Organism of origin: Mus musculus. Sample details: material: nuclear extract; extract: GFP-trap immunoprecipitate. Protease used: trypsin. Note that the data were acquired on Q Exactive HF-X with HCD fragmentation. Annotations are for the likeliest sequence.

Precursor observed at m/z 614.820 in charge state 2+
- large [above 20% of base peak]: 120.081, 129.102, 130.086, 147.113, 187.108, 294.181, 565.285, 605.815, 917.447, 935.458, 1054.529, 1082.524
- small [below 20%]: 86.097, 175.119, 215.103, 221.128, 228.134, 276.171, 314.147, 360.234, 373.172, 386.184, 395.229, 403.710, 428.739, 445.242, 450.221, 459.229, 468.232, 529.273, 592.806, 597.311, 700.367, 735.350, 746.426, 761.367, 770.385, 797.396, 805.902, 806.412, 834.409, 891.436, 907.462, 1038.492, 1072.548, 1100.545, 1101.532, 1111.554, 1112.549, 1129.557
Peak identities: {"147.113": "y1 +K", "294.181": "y2 +F", "395.229": "y3 +T", "700.367": "y6 +TGF", "428.739": "y7^2+ +R", "1072.548": "y9 +TD", "1129.557": "y10 +G", "565.285": "y10^2+", "373.172": "b4", "529.273": "b5 +R", "834.409": "b8 +TGF", "935.458": "b9 +T", "468.232": "b9^2+", "1082.524": "b10 +F", "130.086": "y1-NH3", "276.171": "y2-H2O", "1054.529": "y9-H2O", "1111.554": "y10-H2O", "917.447": "b9-H2O", "459.229": "b9-H2O^2+", "129.102": "a2", "806.412": "a8", "907.462": "a9", "605.815": "p-H2O^2+", "120.081": "imm F"}
Peptide matches:
* VGTDRTGFTFK, almost certain
Modified residues: none
Molecular formula: C55H85N15O17
Matched intensity: 80%
From protein: DNA replication licensing factor MCM5 (Mcm5, P49718)
Organism: Mus musculus
Observed mass: 1227.625 Da
Order not shown by the fragments: T3-D4, T6-F8